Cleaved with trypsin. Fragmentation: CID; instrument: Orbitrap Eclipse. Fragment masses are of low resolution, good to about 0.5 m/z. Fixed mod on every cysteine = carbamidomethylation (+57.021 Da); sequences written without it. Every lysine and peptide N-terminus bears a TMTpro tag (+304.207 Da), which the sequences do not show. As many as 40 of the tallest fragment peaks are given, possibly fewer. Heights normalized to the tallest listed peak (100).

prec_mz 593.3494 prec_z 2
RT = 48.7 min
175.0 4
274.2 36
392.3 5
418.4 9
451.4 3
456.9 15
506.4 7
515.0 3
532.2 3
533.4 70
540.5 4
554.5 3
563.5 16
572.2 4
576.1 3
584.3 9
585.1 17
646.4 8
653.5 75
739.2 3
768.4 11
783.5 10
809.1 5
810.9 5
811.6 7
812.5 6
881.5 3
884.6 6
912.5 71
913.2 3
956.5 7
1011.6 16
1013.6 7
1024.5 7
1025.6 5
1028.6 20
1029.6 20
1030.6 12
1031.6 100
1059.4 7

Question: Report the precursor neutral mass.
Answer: It is 1184.684 Da, since (m/z − 1.00728) × 2 gives that value.

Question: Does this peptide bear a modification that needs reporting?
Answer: No reportable modification.

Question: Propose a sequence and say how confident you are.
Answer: IDIHEVR [99%]

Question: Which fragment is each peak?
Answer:
m/z 175.0: y1 +R
m/z 274.2: y2 +V
m/z 653.5: y5 +IHE
m/z 768.4: y6 +D
m/z 418.4: b1 +I
m/z 533.4: b2 +D
m/z 646.4: b3 +I
m/z 783.5: b4 +H
m/z 392.3: b4++
m/z 912.5: b5 +E
m/z 456.9: b5++
m/z 1011.6: b6 +V
m/z 884.6: a5
m/z 584.3: parent-H2O++

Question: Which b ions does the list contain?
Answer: b1, b2, b3, b4, b5 and b6.

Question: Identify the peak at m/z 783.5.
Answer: The peak at m/z 783.5 is b4: the first 4 residues (IDIH), charge 1+.